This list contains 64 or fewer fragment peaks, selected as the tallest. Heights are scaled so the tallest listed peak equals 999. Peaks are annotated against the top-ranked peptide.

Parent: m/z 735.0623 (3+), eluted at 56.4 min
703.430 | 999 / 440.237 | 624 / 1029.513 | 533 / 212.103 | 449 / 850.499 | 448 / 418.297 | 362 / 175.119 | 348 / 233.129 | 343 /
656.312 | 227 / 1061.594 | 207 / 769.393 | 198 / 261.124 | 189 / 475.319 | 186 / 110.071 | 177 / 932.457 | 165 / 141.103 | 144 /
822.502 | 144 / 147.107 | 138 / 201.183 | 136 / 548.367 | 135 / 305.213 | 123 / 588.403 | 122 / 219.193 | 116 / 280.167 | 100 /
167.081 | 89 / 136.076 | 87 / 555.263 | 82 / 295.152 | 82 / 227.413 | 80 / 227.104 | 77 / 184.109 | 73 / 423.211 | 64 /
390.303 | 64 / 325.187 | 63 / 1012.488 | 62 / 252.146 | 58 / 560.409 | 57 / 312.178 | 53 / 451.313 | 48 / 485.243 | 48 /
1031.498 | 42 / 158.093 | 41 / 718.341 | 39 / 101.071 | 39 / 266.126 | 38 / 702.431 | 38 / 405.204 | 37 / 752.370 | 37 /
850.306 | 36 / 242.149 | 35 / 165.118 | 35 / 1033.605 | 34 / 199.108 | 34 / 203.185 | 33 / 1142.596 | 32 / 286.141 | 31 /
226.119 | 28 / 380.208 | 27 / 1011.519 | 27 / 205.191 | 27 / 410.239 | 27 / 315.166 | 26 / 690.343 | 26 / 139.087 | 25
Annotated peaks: y1 = 175.12, y2 = 312.18, y4 = 440.24, y5 = 555.26, y6 = 656.31, y7 = 769.39, y8 = 932.46, y9 = 1029.51, y10 = 1142.60, b1 = 418.30, b2 = 475.32, b3 = 588.40, b4 = 703.43, b5 = 850.50, b7 = 1061.59, y1-NH3 = 158.09, y2-NH3 = 295.15, y4-NH3 = 423.21, y7-NH3 = 752.37, y9-NH3 = 1012.49, a1 = 390.30, a3 = 560.41, a5 = 822.50, a7 = 1033.61, PN-CO internal = 184.11, PN internal = 212.10, PY-CO internal = 233.13, PY internal = 261.12, GAH internal = 266.13, GLD internal = 286.14, PNL internal = 325.19, imm H = 110.07, imm Y = 136.08, cleaved tag = 305.21
Putative peptide: (+304.21)-LGLDFPNLPYLTDGAHR (confidence 0.75) or something else (confidence 0.25)

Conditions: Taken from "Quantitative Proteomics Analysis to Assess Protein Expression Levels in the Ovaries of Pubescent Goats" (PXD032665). Organism: Capra hircus. Enzymatic digestion was performed using trypsin. Run on Q Exactive HF.